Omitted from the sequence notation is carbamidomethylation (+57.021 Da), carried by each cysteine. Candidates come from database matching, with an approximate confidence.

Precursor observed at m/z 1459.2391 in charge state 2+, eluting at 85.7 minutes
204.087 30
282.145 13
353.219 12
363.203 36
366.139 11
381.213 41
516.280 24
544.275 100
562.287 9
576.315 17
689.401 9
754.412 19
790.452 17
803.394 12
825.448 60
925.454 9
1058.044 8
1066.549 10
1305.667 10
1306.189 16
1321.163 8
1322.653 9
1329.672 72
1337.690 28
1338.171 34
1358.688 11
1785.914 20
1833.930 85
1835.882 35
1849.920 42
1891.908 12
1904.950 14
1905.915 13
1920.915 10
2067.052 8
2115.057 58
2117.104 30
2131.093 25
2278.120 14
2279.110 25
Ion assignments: none
Match: no confident match

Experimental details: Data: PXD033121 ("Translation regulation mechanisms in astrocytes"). Sample species: Mus musculus. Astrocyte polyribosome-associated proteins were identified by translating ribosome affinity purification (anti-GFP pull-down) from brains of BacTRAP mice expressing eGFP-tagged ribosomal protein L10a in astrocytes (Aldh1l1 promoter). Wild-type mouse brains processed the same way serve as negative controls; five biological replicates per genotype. Peptides were produced with trypsin as the protease. Instrument: Q Exactive HF (fragmentation by HCD).